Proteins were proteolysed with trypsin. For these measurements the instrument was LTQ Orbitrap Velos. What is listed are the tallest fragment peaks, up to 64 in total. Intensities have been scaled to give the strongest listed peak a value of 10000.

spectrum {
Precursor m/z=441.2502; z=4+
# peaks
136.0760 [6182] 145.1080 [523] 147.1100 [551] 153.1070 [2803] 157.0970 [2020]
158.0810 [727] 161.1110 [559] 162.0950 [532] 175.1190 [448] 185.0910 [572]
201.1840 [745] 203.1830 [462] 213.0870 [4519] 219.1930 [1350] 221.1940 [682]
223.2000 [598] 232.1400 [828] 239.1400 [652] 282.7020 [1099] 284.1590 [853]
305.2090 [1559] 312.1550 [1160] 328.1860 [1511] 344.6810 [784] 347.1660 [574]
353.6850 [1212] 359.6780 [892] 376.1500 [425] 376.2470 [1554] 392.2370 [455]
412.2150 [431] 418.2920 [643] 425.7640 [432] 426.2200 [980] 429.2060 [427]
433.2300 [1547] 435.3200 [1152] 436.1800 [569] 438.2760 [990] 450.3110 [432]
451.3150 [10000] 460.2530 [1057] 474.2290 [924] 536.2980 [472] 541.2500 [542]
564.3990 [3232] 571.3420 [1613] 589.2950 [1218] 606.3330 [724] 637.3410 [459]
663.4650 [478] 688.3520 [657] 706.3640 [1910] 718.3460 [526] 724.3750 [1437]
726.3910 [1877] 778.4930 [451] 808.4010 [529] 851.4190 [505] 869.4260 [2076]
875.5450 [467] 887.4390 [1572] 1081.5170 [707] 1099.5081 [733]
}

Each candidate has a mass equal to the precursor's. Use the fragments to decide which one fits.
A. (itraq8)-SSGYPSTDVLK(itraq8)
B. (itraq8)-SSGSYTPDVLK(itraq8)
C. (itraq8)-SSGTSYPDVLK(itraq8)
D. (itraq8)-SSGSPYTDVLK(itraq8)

C = (itraq8)-SSGTSYPDVLK(itraq8). The counts of b and y ions that match are 8 for A, 11 for B, 13 for C and 8 for D.

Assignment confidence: high
Matched peaks:
y1+ 451.32
y2+ 564.40
y2++ 282.70
y3+ 663.47
y4+ 778.49
y5+ 875.55
y5++ 438.28
b1+ 392.24
b3+ 536.30
b4+ 637.34
b5+ 724.38
b6+ 887.44
b8+ 1099.51
b5-H2O+ 706.36
b6-H2O+ 869.43
b8-H2O+ 1081.52
int PD-CO 185.09
int PD 213.09
int PDV 312.16
int DVL 328.19
int YPD 376.15
immonium Y 136.08
intact tag 305.21